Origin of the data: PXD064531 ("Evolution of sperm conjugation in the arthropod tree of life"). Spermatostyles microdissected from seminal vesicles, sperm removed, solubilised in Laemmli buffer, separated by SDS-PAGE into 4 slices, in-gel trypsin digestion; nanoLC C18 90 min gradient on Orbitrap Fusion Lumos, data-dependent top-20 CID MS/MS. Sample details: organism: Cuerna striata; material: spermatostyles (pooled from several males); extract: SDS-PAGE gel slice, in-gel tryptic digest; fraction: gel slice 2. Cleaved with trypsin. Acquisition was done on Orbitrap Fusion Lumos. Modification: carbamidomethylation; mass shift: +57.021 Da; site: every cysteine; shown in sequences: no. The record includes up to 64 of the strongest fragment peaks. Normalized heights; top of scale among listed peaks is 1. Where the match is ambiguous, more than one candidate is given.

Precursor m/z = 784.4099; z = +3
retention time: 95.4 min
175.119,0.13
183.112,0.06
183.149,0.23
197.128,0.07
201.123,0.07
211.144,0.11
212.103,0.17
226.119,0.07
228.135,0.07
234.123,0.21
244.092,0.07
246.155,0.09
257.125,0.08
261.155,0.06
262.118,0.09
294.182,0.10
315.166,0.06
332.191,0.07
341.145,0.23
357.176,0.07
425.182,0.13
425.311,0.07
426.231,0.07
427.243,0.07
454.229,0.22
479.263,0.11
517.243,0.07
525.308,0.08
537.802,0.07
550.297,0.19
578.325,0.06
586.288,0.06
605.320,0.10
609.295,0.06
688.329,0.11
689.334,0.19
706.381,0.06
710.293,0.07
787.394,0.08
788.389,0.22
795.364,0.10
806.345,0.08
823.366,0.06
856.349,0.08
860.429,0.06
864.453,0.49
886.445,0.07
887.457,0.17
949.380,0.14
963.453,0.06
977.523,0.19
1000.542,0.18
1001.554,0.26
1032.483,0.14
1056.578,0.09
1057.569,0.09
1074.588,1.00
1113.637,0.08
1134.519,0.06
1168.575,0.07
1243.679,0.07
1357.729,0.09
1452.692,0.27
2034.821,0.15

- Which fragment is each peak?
  183.149	int(PL-CO)
197.128	int(VP)
211.144	int(PL)
228.135	int(QV)
234.123	a2
257.125	int(GAQ)
261.155	y2
262.118	b2
315.166	y3-NH3
332.191	y3
425.182	b3
426.231	int(PLGTG)
479.263	y4
537.802	y11 2+
550.297	y5
578.325	y12-H2O 2+
706.381	y7
710.293	b7
806.345	b8-NH3
823.366	b8
864.453	y9
977.523	y10
1032.483	b11-H2O
1056.578	y11-H2O
1057.569	y11-NH3
1074.588	y11

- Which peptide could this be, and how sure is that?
  NFYGGNGIVGAQVPLGTGVAFANK (99%)